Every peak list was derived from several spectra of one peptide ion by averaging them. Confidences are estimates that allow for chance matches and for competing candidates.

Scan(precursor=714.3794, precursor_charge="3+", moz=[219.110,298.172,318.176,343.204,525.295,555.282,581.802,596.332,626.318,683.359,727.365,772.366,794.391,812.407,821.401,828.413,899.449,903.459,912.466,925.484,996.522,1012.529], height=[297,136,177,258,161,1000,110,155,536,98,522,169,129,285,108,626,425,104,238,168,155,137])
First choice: AFVPLSVQASELATTAPDAPR (prob. 90%)
PTMs: none | Monoisotopic mass: 2140.1164 Da | Bonds covered: 9 of 20 | Residues whose order the peaks leave open: A1-F2, P4-E11, P17-D18, A19-R21
Ion assignments:
  343.204 y3
  555.282 y5
  626.318 y6
  727.365 y7
  828.413 y8
  899.449 y9
  1012.529 y10
  912.466 y18++
  219.110 b2
  318.176 b3
  903.459 y18-H2O++
  298.172 internal-PLS
  525.295 internal-PLSVQ
  596.332 internal-PLSVQA

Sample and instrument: The sample analysed here came from Zea mays. Fragmentation mode: CID.